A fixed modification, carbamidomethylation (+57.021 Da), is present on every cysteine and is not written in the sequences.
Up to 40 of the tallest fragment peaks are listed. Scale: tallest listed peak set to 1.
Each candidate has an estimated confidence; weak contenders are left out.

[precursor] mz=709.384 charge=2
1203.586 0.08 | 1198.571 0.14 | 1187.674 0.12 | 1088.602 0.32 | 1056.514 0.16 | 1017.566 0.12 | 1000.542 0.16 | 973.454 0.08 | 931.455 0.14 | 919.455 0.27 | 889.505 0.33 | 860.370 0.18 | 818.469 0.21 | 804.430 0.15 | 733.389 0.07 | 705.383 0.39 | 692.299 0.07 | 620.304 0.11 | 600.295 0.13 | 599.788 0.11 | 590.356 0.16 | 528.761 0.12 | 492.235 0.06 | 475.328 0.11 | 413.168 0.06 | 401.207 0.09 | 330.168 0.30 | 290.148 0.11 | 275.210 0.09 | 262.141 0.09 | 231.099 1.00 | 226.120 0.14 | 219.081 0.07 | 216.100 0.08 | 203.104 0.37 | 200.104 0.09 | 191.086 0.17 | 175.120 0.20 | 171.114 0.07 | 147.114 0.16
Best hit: TEVAQAIN(+0.98)DSLKK
Conf.: almost certain, 99%
Theoretical neutral mass: 1416.7460 Da; Bond coverage: 10 of 12; Residues the ladder does not order: T1-E2, S10-L11
Assigned peaks:
147.114  y(1)
171.114  VA internal
200.104  AQ internal
203.104  a(2)
231.099  b(2)
275.210  y(2)
330.168  b(3)
401.207  b(4)
475.328  y(4)
590.356  y(5)
705.383  y(6)
818.469  y(7)
889.505  y(8)
1000.542  y(9)-17
1017.566  y(9)
1088.602  y(10)
1187.674  y(11)

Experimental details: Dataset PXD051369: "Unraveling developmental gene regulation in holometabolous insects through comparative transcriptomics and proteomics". Sample: Bombyx mori. Conditions of this sample: material: whole animal; time: egg, freshly laid (white); stage: egg. The peptides result from digestion with trypsin. Fragment spectra were generated by HCD and measured on Orbitrap Exploris 480.